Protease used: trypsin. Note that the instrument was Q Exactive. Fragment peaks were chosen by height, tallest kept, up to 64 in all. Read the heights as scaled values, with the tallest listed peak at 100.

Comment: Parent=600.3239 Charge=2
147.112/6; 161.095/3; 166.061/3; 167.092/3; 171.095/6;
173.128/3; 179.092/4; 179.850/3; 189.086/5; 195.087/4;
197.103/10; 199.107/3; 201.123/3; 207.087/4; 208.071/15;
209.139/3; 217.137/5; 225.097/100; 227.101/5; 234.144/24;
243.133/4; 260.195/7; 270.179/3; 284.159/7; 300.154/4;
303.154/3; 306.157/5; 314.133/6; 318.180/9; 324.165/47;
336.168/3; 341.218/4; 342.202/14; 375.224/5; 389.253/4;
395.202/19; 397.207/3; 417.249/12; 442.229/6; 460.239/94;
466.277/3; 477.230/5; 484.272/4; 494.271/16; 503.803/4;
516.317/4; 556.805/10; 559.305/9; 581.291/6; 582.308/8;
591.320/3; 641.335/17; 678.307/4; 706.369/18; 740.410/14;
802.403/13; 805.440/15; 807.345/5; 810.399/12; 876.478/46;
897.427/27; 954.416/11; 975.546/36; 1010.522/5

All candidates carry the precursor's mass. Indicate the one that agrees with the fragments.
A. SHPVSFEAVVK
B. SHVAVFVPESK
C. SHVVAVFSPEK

B fits best. Matched b and y ions per candidate: 4 for A, 15 for B and 10 for C.

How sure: 99%
What each peak is:
mz,ion
147.112,y1
197.103,a2
199.107,int. PE-CO
207.087,b2-H2O
225.097,b2
227.101,int. PE
234.144,y2
270.179,int. VAV
306.157,b3-H2O
314.133,int. PES
318.180,int. AVF
324.165,b3
395.202,b4
417.249,int. VAVF
442.229,y4-H2O
460.239,y4
466.277,a5
494.271,b5
556.805,y10^2
559.305,y5
591.320,p-H2O^2
641.335,b6
706.369,y6
740.410,b7
805.440,y7
876.478,y8
975.546,y9